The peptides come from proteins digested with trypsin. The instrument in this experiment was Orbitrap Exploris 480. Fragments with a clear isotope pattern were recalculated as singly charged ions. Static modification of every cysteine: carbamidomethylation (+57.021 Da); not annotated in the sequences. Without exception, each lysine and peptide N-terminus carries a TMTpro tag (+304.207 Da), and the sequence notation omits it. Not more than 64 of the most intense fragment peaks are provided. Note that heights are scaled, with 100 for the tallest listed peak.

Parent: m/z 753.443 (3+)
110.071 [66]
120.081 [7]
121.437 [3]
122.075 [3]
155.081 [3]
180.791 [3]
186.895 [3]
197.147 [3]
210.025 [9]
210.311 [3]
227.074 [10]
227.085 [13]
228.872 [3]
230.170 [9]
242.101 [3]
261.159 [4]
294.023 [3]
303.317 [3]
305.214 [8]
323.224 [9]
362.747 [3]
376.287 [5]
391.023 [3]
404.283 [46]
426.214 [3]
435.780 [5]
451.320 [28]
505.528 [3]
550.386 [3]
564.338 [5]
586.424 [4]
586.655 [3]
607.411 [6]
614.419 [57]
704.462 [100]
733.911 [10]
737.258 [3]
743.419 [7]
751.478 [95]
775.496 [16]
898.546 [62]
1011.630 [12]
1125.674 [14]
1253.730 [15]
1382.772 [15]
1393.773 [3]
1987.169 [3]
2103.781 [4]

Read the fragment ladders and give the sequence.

With m/z 753.443 and charge 3+, the precursor has a neutral mass of 2257.307 Da.

y ladder from the C-terminus, baseline water + proton = 19.018:
y1 451.320: +432.302 = K(+304.21)
y2 550.386: +99.066 = V
y3 607.411: +57.025 = G
y4 704.462: +97.051 = P
y5 775.496: +71.034 = A
Remaining mass between the last y ion and MH+: 1482.82 = a gap (residues unknown)

b ions read from the N-terminal end; the starting point is a proton (1.007):
b1 404.283: +403.276 = V with the terminal +304.21
b3 614.419: +210.136 = maybe L/I + P; order not shown
b4 751.478: +137.059 = H
b5 898.546: +147.068 = F
b6 1011.630: +113.084 = L/I
b7 1125.674: +114.044 = N
b8 1253.730: +128.056 = Q
b9 1382.772: +129.042 = E

From b 1382.772, y 775.496 and the neutral mass: 101.05 = T

These singly charged ions give only part of the sequence: V[gap 210.136]HFLNQETAPGVK. Mass does not tell L from I, so L stands for either.

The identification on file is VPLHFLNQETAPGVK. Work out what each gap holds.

PL weighs 210.137, for the gap of 210.136.
Total: 2257.308 Da calculated, 2257.307 Da from the precursor.

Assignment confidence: secure, 99%
Peak assignments: immonium H 110.071 | immonium F 120.081 | internal-PG 155.081 | internal-FL 261.159 | cleaved tag 305.214 | a1 376.287 | b1 404.283 | y1 451.320 | y2 550.386 | a3 586.424 | y3 607.411 | b3 614.419 | y4 704.462 | b4 751.478 | y5 775.496 | b5 898.546 | b6 1011.630 | b7 1125.674 | b8 1253.730 | b9 1382.772